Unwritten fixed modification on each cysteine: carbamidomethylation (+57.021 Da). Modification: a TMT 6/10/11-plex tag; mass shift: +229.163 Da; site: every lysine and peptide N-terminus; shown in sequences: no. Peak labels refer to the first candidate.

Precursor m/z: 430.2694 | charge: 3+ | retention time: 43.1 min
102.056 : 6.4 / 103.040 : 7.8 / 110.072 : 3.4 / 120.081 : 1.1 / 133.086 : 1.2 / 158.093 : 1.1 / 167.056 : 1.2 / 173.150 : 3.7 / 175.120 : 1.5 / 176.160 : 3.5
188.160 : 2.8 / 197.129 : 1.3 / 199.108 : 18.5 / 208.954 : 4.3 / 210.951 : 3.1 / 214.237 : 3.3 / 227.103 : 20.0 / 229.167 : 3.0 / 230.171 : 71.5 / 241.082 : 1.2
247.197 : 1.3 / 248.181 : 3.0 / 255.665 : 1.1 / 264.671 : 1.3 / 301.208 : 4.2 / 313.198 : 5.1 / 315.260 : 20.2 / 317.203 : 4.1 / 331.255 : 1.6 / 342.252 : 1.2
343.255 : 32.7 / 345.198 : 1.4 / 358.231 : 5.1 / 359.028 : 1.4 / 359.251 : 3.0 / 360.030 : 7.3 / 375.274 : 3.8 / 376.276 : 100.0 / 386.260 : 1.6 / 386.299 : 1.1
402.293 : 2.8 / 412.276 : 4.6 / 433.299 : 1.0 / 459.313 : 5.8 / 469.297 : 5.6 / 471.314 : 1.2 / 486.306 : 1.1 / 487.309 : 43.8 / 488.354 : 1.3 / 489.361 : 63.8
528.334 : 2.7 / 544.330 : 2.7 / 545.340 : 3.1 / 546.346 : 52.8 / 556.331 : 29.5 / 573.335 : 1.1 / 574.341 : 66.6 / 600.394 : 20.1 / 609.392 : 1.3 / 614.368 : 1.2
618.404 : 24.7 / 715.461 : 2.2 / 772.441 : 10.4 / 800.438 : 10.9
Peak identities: 102.056 = immonium E; 199.108 = PE-CO internal; 227.103 = PE internal; 230.171 = cleaved tag; 315.260 = a1; 343.255 = b1; 358.231 = y4 2+; 359.251 = y1-NH3; 376.276 = y1; 402.293 = a2; 412.276 = b2-H2O; 459.313 = a3; 469.297 = b3-H2O; 487.309 = b3; 489.361 = y2; 546.346 = a4; 556.331 = b4-H2O; 574.341 = b4; 600.394 = y3-H2O; 618.404 = y3; 715.461 = y4; 772.441 = a6; 800.438 = b6
Putative peptide: ISGSPEIK, near certain, 99%
PTMs: only the fixed ones | Chemical formula: C52[13C]8H103N11[15N]2O17 | Theoretical neutral mass: 1287.7804 Da | Intensity explained: 86% | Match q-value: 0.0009 | Organism: Mus musculus | Observed mass: 1287.786 Da | Order not fixed by the main ion series: S2-G3

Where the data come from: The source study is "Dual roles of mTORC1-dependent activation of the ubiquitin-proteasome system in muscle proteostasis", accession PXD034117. The sample is from Mus musculus. Digestion was done with trypsin. Measurements were performed with Q Exactive HF as the instrument.